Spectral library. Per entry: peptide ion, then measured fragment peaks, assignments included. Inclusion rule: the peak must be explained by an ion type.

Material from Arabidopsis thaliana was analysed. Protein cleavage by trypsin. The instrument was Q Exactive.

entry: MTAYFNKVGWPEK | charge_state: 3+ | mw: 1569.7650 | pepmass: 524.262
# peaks
	373.211(100) = y(3)
	552.800(14) = y(9)^2
	616.309(47) = y(5)
	634.333(40) = y(10)^2
	669.845(38) = y(11)^2
	715.372(48) = y(6)
	720.375(34) = y(12)^2
	843.483(13) = y(7)
	940.501(11) = y(8)-17
	957.519(44) = y(8)
	1104.587(64) = y(9)
Match probability: 0.99

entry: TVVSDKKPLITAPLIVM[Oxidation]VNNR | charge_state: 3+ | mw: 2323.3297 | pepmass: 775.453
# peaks
	502.270(7) = y(4)
	536.305(25) = y(9)^2
	627.386(9) = b(12)^2
	649.311(20) = y(5)
	684.379(22) = y(6)-64
	748.381(34) = y(6)
	797.466(11) = y(7)-64
	861.465(31) = y(7)
	910.546(5) = y(8)-64
	974.550(15) = y(8)
	1007.606(71) = y(9)-64
	1062.617(7) = y(19)^2
	1071.601(100) = y(9)
	1078.643(6) = y(10)-64
	1081.671(6) = b(10)
	1142.646(7) = y(10)
	1179.687(16) = y(11)-64
	1243.698(15) = y(11)
	1253.752(27) = b(12)
Match probability: 0.99